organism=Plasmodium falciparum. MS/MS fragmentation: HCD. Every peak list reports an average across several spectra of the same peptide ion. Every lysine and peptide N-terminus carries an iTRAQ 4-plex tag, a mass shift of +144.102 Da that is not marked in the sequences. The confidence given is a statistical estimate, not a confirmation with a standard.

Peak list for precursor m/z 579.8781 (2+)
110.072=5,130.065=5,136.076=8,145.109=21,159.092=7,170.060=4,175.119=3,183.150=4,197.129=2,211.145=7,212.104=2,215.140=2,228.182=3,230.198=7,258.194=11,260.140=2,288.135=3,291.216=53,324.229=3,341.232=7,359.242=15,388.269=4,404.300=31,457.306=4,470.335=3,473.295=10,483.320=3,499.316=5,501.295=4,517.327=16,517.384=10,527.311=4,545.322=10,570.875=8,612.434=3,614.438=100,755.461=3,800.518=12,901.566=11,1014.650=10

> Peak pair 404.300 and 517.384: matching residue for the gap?
Gap 113.084: leucine or isoleucine (L/I), residue mass 113.084.

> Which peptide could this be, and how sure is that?
LTWPLIK - 99%

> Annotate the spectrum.
291.216 = y1, 404.300 = y2, 517.384 = y3, 614.438 = y4, 800.518 = y5, 901.566 = y6, 258.194 = b1, 359.242 = b2, 545.322 = b3, 755.461 = b5, 341.232 = b2-H2O, 527.311 = b3-H2O, 230.198 = a1, 517.327 = a3, 570.875 = precursor-H2O++, 183.150 = int PL-CO, 211.145 = int PL, 260.140 = int TW-CO, 288.135 = int TW, 324.229 = int PLI, 159.092 = Imm-W, 145.109 = intact tag

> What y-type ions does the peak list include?
y1, y2, y3, y4, y5 and y6.

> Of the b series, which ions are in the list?
b1, b2, b3 and b5.

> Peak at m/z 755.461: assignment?
The ion b5 gives the peak at m/z 755.461; it corresponds to the first 5 residues (LTWPL), charge 1+.